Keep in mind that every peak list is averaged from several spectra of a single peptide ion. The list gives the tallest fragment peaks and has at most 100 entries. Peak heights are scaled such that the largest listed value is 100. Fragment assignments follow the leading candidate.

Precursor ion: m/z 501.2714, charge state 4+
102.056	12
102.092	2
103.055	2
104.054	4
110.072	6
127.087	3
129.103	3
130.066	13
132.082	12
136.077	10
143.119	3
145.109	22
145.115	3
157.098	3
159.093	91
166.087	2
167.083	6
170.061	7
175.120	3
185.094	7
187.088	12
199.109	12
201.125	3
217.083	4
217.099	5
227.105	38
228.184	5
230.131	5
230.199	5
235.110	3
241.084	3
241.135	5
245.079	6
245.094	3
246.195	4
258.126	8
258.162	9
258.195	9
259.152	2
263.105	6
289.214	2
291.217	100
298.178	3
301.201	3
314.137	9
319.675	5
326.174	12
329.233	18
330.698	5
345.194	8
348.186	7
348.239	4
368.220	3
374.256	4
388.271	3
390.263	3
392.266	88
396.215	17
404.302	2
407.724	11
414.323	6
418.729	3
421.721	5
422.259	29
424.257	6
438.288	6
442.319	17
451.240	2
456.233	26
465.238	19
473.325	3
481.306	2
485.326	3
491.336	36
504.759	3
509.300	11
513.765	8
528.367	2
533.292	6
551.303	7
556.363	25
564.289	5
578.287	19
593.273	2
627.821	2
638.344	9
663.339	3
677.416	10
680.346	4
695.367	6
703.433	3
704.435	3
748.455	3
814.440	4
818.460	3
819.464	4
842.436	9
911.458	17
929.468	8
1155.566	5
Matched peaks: 291.217 -> y1, 392.266 -> y2, 491.336 -> y3, 677.416 -> y4, 748.455 -> y5, 259.152 -> b1, 396.215 -> b2, 509.300 -> b3, 638.344 -> b4, 319.675 -> b4 2+, 695.367 -> b5, 348.186 -> b5 2+, 842.436 -> b6, 421.721 -> b6 2+, 929.468 -> b7, 465.238 -> b7 2+, 513.765 -> b8 2+, 1155.566 -> b9, 578.287 -> b9 2+, 627.821 -> b10 2+, 663.339 -> b11 2+, 374.256 -> y2-H2O, 473.325 -> y3-H2O, 330.698 -> y4-NH3 2+, 911.458 -> b7-H2O, 456.233 -> b7-H2O 2+, 504.759 -> b8-H2O 2+, 368.220 -> a2, 481.306 -> a3, 814.440 -> a6, 157.098 -> int. SP-CO, 167.083 -> int. SP-H2O, 185.094 -> int. SP, 199.109 -> int. PE-CO, 201.125 -> int. VT, 217.099 -> int. FS-H2O, 227.105 -> int. PE, 230.131 -> int. AW-CO, 235.110 -> int. FS, 258.126 -> int. AW, 314.137 -> int. SPE, 326.174 -> int. PEV, 102.056 -> immonium E, 110.072 -> immonium H, 159.093 -> immonium W, 145.109 -> tag ion
Proposed peptides:
* (itraq4)-NHIEGFSPEVAWVTK(itraq4), 99%
Mods: an iTRAQ 4-plex tag on the N-terminus and an iTRAQ 4-plex tag on K15
Molecular formula: C87[13C]6H140N22[15N]2O25
Theoretical neutral mass: 2001.0563 Da
From protein: Proline--tRNA ligase (proRS, Q8I5R7)
Organism: Plasmodium falciparum
Residues the ladder does not order: none

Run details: Sample origin: Plasmodium falciparum. Spectra were acquired by HCD fragmentation.